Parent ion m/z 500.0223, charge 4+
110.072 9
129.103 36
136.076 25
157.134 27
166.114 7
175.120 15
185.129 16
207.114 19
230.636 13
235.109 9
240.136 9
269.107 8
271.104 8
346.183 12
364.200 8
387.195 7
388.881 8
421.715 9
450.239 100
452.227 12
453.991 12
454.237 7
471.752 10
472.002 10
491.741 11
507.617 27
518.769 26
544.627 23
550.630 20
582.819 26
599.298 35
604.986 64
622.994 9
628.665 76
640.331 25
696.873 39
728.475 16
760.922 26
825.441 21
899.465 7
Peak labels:
110.072,imm(H)
136.076,imm(Y)
157.134,a2+
166.114,y2++
175.120,y1+
185.129,b2+
207.114,int(AY-CO)
230.636,y3++
235.109,int(AY)
346.183,y8+++
388.881,y9+++
450.239,y7++
453.991,y14++++
471.752,y15++++
472.002,y15++++ iso1
507.617,y12+++
518.769,y8++
550.630,y13+++
582.819,y9++
604.986,y14+++
628.665,y15+++
640.331,y10++
696.873,y11++
760.922,y12++
825.441,y13++
899.465,y7+
Potential peptides:
#1 IAYEKLDKHPVNEERR: 99%
Modifications: none | Elemental formula: C87H141N27O27 | Intensity explained: 77% | Bonds covered: 12 of 15 | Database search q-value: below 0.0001 | Source protein: 2,3-bisphosphoglycerate-independent phosphoglycerate mutase (apgM, Q6LXB3) | Protein positions: 193-208 | Organism: Methanococcus maripaludis

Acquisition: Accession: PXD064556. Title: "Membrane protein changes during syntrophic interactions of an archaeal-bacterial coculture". Organisms in this study: Nitratidesulfovibrio vulgaris str. Hildenborough and Methanococcus maripaludis S2. Sample details: material: whole cells; medium: CCMA medium, anaerobic, 37 °C; time: stationary phase. The enzyme used for digestion was trypsin. Mass spectrometer: Orbitrap Exploris 480. Fragmentation method: HCD.